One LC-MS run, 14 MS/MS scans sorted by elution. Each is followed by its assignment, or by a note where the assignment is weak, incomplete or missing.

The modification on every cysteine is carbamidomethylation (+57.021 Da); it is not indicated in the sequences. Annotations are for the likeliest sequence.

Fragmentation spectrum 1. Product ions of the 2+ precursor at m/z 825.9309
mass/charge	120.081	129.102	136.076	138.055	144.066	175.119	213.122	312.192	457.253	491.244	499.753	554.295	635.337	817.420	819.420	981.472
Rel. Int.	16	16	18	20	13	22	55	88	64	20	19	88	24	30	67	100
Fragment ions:
y1	175.119
b2	213.122
b3	312.192
y5	457.253
y10-NH3++	491.244
y10++	499.753
b6	554.295
parent-NH3++	817.420
y10-NH3	981.472
Rank 1: [+42.0106]-AVVGNAVPCGARPGGAR (confidence 90%)
Bond coverage: 6 of 16
Measured neutral mass: 1649.847 Da

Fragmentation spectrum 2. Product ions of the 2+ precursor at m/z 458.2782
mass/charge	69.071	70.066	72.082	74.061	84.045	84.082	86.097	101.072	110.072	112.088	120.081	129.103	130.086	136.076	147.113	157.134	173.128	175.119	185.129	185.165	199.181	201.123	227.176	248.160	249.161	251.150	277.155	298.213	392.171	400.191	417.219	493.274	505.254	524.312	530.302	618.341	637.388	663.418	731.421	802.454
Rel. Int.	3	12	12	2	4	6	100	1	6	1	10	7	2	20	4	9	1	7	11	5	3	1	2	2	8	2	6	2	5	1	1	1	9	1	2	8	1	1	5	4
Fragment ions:
imm L/I	86.097
imm R-NH3	112.088
a2	157.134
y1	175.119
b2	185.129
internal-IL-CO	199.181
internal-IL	227.176
b3	298.213
y3	392.171
y4	505.254
y5	618.341
y6	731.421
y7	802.454
Rank 1: IAILLCGR (confidence 99%)
Bond coverage: 6 of 7
Measured neutral mass: 914.542 Da

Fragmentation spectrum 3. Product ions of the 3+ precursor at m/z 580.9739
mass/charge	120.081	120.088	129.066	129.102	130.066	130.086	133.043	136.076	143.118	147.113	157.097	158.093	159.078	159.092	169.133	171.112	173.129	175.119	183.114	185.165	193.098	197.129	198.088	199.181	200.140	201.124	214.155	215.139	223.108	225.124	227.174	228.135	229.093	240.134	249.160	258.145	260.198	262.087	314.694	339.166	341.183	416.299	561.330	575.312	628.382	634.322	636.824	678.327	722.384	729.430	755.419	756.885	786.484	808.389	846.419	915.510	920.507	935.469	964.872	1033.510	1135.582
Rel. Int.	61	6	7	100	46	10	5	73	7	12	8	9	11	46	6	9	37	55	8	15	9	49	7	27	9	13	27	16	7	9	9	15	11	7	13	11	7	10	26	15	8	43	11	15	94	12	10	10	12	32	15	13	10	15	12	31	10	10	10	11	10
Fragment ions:
y1-NH3	158.093
imm W	159.092
y1	175.119
y3-NH3++	200.140
a2	214.155
b2-NH3	225.124
y5++	314.694
b3-NH3	339.166
internal-PDK	341.183
y3	416.299
y5	628.382
y10++	636.824
y6	729.430
y7	915.510
Rank 1: QLNLNNEWTPDKLR (confidence 90%)
Bond coverage: 6 of 13
Measured neutral mass: 1739.900 Da

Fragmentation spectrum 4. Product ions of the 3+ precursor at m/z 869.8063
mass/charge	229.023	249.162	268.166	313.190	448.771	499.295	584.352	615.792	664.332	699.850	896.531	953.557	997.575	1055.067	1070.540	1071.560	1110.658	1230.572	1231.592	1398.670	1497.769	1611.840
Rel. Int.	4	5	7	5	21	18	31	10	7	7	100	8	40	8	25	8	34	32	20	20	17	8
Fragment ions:
internal-PAV	268.166
y8++	448.771
y9++	499.295
y5	584.352
b11++	615.792
b12++	664.332
b13++	699.850
y8	896.531
y9	997.575
b10	1070.540
y10	1110.658
b11	1230.572
b13	1398.670
Rank 1: GVTEILRDGECPAVITPSKPLAQR (confidence 90%)
Bond coverage: 8 of 23
Measured neutral mass: 2606.397 Da

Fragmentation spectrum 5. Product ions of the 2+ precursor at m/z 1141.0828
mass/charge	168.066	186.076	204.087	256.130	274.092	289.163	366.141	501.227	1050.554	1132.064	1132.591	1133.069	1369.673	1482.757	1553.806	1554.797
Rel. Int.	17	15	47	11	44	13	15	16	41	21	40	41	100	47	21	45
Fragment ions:
y2	289.163
b5	501.227
y8	1050.554
parent-H2O++	1132.064
y11	1369.673
y12	1482.757
y13	1553.806
Rank 1: EGKGENLAIGFDIYKVEENR (confidence 90%)
Bond coverage: 6 of 19
Measured neutral mass: 2280.151 Da

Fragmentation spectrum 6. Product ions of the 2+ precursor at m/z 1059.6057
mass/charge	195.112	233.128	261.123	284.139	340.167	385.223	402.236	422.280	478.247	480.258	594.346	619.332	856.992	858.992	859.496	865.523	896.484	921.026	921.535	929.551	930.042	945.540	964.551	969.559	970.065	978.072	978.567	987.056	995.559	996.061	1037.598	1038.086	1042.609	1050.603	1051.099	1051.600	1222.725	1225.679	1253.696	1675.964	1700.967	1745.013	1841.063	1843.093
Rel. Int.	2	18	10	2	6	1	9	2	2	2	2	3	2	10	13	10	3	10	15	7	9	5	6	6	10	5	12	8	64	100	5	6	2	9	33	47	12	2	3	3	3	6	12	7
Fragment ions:
a2	233.128
b2	261.123
b3-H2O	340.167
y4	402.236
internal-PPPW	478.247
internal-PPWV	480.258
b14++	858.992
b14++ M+1	859.496
y8	865.523
b7	896.484
y16-NH3++	921.026
y16-NH3++ M+1	921.535
y16++	929.551
y17-NH3++	969.559
y17-NH3++ M+1	970.065
y17++	978.072
parent-H2O++	1050.603
parent-NH3++	1051.099
parent-NH3++ M+1	1051.600
y11	1222.725
b10	1253.696
y16-NH3	1841.063
Rank 1: YPPPWVRPFLPPLRPGTK (confidence 90%)
Bond coverage: 5 of 17
Measured neutral mass: 2117.197 Da

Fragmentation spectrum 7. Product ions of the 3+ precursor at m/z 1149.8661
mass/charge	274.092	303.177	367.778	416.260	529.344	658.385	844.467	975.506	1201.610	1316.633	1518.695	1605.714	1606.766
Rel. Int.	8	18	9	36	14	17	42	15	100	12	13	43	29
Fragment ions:
y2	303.177
y3	416.260
y4	529.344
y5	658.385
y6	844.467
y7	975.506
y9	1201.610
y10	1316.633
y12	1518.695
y13	1605.714
Rank 1: VAQTQAGEAAGGWTGQESLSDSDPEMWELLQR (confidence 90%)
Bond coverage: 10 of 31
Measured neutral mass: 3446.576 Da

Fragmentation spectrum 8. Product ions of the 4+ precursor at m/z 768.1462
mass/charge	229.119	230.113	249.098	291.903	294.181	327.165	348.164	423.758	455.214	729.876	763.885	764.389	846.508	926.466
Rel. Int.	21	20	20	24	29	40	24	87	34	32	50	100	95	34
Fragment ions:
internal-VE	229.119
internal-TQ	230.113
y2	294.181
internal-PTQ	327.165
y7++	423.758
internal-PVEE	455.214
b13++	763.885
y7	846.508
b16++	926.466
Rank 1: VVEKDSDVFLHWAPVEEAGDPTQILFK (confidence 60%)
Measured neutral mass: 3068.556 Da

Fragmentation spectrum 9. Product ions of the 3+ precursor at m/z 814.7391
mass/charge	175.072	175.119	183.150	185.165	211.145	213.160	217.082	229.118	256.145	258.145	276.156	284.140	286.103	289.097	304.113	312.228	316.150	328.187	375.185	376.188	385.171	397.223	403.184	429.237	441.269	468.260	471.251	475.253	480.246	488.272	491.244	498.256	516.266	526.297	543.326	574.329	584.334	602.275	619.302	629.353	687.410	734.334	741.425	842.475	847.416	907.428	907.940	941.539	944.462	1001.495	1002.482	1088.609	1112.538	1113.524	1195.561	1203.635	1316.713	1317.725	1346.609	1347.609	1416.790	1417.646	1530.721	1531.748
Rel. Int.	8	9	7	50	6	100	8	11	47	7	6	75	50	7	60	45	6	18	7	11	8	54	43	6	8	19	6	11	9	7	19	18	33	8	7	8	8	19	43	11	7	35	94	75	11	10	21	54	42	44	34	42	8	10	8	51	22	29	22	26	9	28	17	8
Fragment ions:
b2	175.072
y2-H2O	258.145
y2	276.156
b3-H2O	286.103
internal-AGC	289.097
b3	304.113
internal-SEV	316.150
a4	375.185
b4-H2O	385.171
internal-LPW	397.223
b4	403.184
internal-SEVL	429.237
internal-PWLA	468.260
a5	488.272
y4	491.244
b5-H2O	498.256
b5	516.266
y5-NH3	602.275
y5	619.302
b6	629.353
y6	734.334
y7	847.416
y16++	907.428
y8	944.462
y9	1001.495
y10-NH3	1112.538
y12	1346.609
y12 M+1	1347.609
y13	1417.646
y14	1530.721
Rank 1: SSEVLLPWLAGCQGPLDQSQEK (confidence 99%)
Bond coverage: 15 of 21
Measured neutral mass: 2441.195 Da

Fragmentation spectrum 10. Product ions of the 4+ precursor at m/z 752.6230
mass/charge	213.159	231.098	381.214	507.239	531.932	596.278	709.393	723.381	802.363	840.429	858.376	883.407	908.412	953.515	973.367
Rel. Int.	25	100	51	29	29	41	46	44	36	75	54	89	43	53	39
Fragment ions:
internal-VI	213.159
internal-TE	231.098
y3	381.214
b5	596.278
y6	709.393
y7	840.429
b8	883.407
y8	953.515
Rank 1: LMDHVGTEPSM[+15.9949]KEDQVIQLMNTIFSK (confidence 60%)
Measured neutral mass: 3006.463 Da

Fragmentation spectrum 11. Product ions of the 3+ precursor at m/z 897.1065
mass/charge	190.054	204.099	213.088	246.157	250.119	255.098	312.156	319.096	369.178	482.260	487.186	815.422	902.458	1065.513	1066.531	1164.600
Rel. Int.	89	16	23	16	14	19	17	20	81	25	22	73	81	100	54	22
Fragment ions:
b1	190.054
internal-PD	213.088
y2	246.157
b2-CH4SO	255.098
internal-PDV	312.156
b2	319.096
internal-EPAA	369.178
internal-PAAEI	482.260
b4	487.186
y7	815.422
y8	902.458
y9	1065.513
y19++	1066.531
y10	1164.600
Rank 1: [+42.0106]-M[+15.9949]EPAAEILVDSPDVVYSPETIEAR (confidence 90%)
Bond coverage: 9 of 23
Measured neutral mass: 2688.298 Da

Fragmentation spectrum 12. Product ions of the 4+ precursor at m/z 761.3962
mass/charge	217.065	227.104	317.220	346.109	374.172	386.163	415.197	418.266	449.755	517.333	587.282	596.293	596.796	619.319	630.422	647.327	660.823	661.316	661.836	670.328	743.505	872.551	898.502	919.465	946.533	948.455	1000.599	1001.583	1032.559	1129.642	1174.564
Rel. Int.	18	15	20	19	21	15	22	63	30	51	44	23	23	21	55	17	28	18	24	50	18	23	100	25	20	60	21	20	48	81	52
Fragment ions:
internal-PE	227.104
y3	317.220
internal-PEF	374.172
y4	418.266
y5	517.333
b11-H2O++	587.282
b11++	596.293
b11++ M+1	596.796
internal-PIHAEA	619.319
y6	630.422
b12-H2O++	660.823
b12-NH3++	661.316
y7	743.505
y8	872.551
b9-NH3	948.455
y9	1000.599
y10	1129.642
b11-NH3	1174.564
Rank 1: QFAPIHAEAPEFIEM[+15.9949]SVEQEILVTGIK (confidence 90%)
Bond coverage: 9 of 26
Measured neutral mass: 3041.556 Da

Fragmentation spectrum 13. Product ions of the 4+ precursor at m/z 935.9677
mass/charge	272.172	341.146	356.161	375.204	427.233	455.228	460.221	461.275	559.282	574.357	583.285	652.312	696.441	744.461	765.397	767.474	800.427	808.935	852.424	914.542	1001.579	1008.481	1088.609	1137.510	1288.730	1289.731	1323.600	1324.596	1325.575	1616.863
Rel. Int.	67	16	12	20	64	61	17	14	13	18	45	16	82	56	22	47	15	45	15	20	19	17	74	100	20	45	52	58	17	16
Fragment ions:
internal-PQD	341.146
internal-FNL	375.204
b7-H2O++	460.221
y4	461.275
y5	574.357
y7	744.461
y15-NH3++	800.427
y15++	808.935
b8	1008.481
b9	1137.510
b10	1323.600
b10 M+1	1324.596
y15	1616.863
Rank 1: RWVTFCSAEWPTFNVGWPQDGTFNLGIISQVK (confidence 60%)
Measured neutral mass: 3739.842 Da

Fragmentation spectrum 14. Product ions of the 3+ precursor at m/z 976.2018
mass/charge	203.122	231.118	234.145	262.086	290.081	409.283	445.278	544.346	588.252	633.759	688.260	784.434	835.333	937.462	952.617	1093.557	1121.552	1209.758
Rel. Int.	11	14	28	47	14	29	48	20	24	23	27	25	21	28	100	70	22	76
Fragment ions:
a2	203.122
b2	231.118
internal-EC-CO	262.086
internal-EC	290.081
internal-PVIV	409.283
y4	445.278
y5	544.346
internal-PATECE	688.260
b8	784.434
y9	952.617
y12	1209.758
Rank 1: VMAQALGIPATECEFVGSLPVIVVGQLK (confidence 60%)
Measured neutral mass: 2925.584 Da

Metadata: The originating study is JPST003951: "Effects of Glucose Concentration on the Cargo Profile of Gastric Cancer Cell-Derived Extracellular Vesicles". In terms of species, the sample is from Mus musculus. Sample details: strain: GAN-KP gastric cancer cells; material: extracellular vesicles from conditioned medium. The peptides result from digestion with trypsin. Measurements were performed with Q Exactive as the instrument.